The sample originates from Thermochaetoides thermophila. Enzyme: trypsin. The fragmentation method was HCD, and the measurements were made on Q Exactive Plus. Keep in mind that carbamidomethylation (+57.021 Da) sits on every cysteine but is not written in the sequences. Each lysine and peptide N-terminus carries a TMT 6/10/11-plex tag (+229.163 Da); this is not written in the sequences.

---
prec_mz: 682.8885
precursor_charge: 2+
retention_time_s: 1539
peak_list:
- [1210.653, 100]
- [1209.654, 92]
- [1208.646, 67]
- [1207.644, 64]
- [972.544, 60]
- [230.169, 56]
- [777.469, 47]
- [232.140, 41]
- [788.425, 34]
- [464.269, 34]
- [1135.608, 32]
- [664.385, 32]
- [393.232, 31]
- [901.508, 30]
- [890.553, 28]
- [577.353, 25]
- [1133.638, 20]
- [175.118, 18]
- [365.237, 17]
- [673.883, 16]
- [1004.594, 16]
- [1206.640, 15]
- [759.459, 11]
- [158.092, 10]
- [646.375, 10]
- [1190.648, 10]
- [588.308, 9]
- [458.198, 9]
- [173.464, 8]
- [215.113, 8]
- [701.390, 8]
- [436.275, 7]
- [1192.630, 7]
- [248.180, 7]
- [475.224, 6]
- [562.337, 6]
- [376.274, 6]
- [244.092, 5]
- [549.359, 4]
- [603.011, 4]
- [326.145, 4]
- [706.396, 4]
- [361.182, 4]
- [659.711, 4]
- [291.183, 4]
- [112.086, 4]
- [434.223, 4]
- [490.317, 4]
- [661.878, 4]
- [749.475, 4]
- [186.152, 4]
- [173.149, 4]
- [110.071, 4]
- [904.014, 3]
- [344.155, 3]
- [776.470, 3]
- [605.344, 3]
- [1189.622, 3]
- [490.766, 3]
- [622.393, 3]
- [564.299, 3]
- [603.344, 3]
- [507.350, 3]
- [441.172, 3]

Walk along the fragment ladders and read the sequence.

Precursor m/z 682.8885 at 2+ works out to 1363.762 Da neutral mass.

y series, C-terminal end first, starting from the mass of water plus a proton (19.018):
y1 175.118: +156.100 = R
y2 232.140: +57.022 = G
y3 361.182: +129.042 = E
y4 475.224: +114.042 = N
y5 588.308: +113.084 = L/I
y6 701.390: +113.082 = L/I
y7 788.425: +87.035 = S
y8 901.508: +113.083 = L/I
y9 972.544: +71.036 = A
Whole peptide (MH+) minus the last y ion: 392.23 = Y with the terminal +229.16

In the b series, reading runs from the N-terminus and begins at a proton (1.007):
b1 393.232: +392.225 = Y with the terminal +229.16
b2 464.269: +71.037 = A
b3 577.353: +113.084 = L/I
b4 664.385: +87.032 = S
b5 777.469: +113.084 = L/I
b6 890.553: +113.084 = L/I
b7 1004.594: +114.041 = N
b8 1133.638: +129.044 = E
b9 1190.648: +57.010 = G
How far from the last b ion to MH+ minus water? 156.11 = R

Match: YAISLLNEGR, calculated mass 1363.766 Da. The steps do not tell L from I, so the letters chosen there are not shown by the ladders.

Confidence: almost certain, 99%
Peak identities: 112.086 = Imm-R-NH3, 158.092 = y1-NH3, 175.118 = y1, 215.113 = y2-NH3, 230.169 = tag ion, 232.140 = y2, 244.092 = internal NE, 344.155 = y3-NH3, 361.182 = y3, 365.237 = a1, 393.232 = b1, 436.275 = a2, 458.198 = y4-NH3, 464.269 = b2, 475.224 = y4, 549.359 = a3, 577.353 = b3, 588.308 = y5, 646.375 = b4-H2O, 664.385 = b4, 673.883 = parent-H2O^2+, 701.390 = y6, 749.475 = a5, 759.459 = b5-H2O, 777.469 = b5, 788.425 = y7, 890.553 = b6, 901.508 = y8, 972.544 = y9, 1004.594 = b7, 1133.638 = b8, 1190.648 = b9